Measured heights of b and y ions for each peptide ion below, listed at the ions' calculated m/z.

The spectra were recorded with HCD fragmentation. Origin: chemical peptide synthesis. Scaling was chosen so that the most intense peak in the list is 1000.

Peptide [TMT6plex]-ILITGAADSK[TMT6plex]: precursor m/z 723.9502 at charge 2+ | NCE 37
(343.254, 920) [b1]
(376.276, 180) [y1]
(456.338, 970) [b2]
(463.308, 1000) [y2]
(569.422, 490) [b3]
(578.335, 180) [y3]
(649.372, 200) [y4]
(670.470, 200) [b4]
(720.409, 110) [y5]
(727.492, 130) [b5]
(777.430, 380) [y6]
(798.529, 160) [b6]
(869.566, 80) [b7]
(878.478, 620) [y7]
(984.593, 290) [b8]
(991.562, 330) [y8]
(1071.625, 30) [b9]
(1104.646, 390) [y9]

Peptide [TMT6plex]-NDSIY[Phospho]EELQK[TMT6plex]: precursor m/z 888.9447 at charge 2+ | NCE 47
(344.213, 350) [b1]
(376.276, 320) [y1]
(459.240, 1000) [b2]
(504.334, 140) [y2]
(546.272, 470) [b3]
(617.418, 70) [y3]
(659.356, 180) [b4]
(746.461, 30) [y4]
(875.504, 10) [y5]
(902.386, 40) [b5]
(1031.428, 20) [b6]
(1160.471, 20) [b7]

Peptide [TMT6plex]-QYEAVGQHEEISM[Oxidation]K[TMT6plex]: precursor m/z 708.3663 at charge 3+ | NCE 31
(305.675, 10) [y3 2+]
(358.229, 50) [b1]
(362.217, 10) [y4 2+]
(376.276, 130) [y1]
(521.292, 20) [b2]
(523.311, 80) [y2]
(559.789, 260) [y7 2+]
(571.793, 330) [b8 2+]
(610.343, 380) [y3]
(623.819, 20) [y8 2+]
(636.315, 640) [b9 2+]
(650.335, 100) [b3]
(652.329, 70) [y9 2+]
(700.836, 1000) [b10 2+]
(721.372, 210) [b4]
(723.427, 210) [y4]
(737.382, 30) [y11 2+]
(757.378, 330) [b11 2+]
(800.894, 80) [b12 2+]
(801.903, 20) [y12 2+]
(820.440, 160) [b5]
(852.470, 200) [y5]
(877.462, 100) [b6]
(883.435, 30) [y13 2+]
(981.512, 150) [y6]
(1005.520, 280) [b7]
(1118.571, 30) [y7]

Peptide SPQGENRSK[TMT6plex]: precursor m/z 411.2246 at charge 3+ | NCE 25
(185.092, 156) [b2]
(310.208, 21) [y3 2+]
(313.151, 31) [b3]
(367.230, 177) [y4 2+]
(376.276, 31) [y1]
(431.751, 52) [y5 2+]
(460.262, 958) [y6 2+]
(463.308, 42) [y2]
(524.291, 1000) [y7 2+]
(572.817, 177) [y8 2+]

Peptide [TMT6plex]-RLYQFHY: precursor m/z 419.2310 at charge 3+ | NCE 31
(182.081, 270) [y1]
(193.639, 40) [b1 2+]
(250.181, 20) [b2 2+]
(319.140, 150) [y2]
(331.713, 50) [b3 2+]
(386.271, 20) [b1]
(395.742, 1000) [b4 2+]
(466.208, 30) [y3]
(469.276, 780) [b5 2+]
(537.806, 260) [b6 2+]
(662.419, 70) [b3]
(790.477, 390) [b4]
(937.546, 260) [b5]

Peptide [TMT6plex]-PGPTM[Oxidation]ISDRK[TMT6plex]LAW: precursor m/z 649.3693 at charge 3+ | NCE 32
(205.097, 90) [y1]
(276.134, 60) [y2]
(384.244, 130) [b2]
(451.792, 1000) [y5 2+]
(509.306, 80) [y6 2+]
(552.822, 20) [y7 2+]
(582.345, 100) [b4]
(729.380, 110) [b5]
(746.476, 90) [y4]
(779.445, 40) [b10 2+]
(781.932, 60) [y11 2+]
(810.443, 60) [y12 2+]
(842.464, 40) [b6]
(902.577, 50) [y5]
(1044.523, 80) [b8]

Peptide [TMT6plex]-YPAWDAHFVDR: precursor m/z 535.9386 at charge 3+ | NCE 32
(175.119, 570) [y1]
(290.146, 50) [y2]
(337.174, 1000) [y5 2+]
(372.693, 760) [y6 2+]
(389.214, 400) [y3]
(393.234, 550) [b1]
(430.206, 120) [y7 2+]
(523.246, 90) [y8 2+]
(535.766, 310) [b7 2+]
(561.323, 870) [b3]
(607.291, 270) [y10 2+]
(609.301, 80) [b8 2+]
(673.342, 500) [y5]
(716.348, 190) [b10 2+]
(744.379, 310) [y6]
(747.403, 120) [b4]
(859.406, 210) [y7]
(862.430, 980) [b5]
(933.467, 630) [b6]
(1045.485, 60) [y8]

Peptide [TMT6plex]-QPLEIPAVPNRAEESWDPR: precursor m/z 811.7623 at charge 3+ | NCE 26
(175.119, 120) [y1]
(272.172, 1000) [y2]
(358.229, 210) [b1]
(568.366, 20) [b3]
(697.408, 100) [b4]
(810.492, 70) [b5]
(822.967, 10) [b13 2+]
(887.488, 10) [b14 2+]
(978.582, 20) [b7]
(1038.529, 20) [y18 2+]
(1077.651, 20) [b8]
(1081.558, 360) [b17 2+]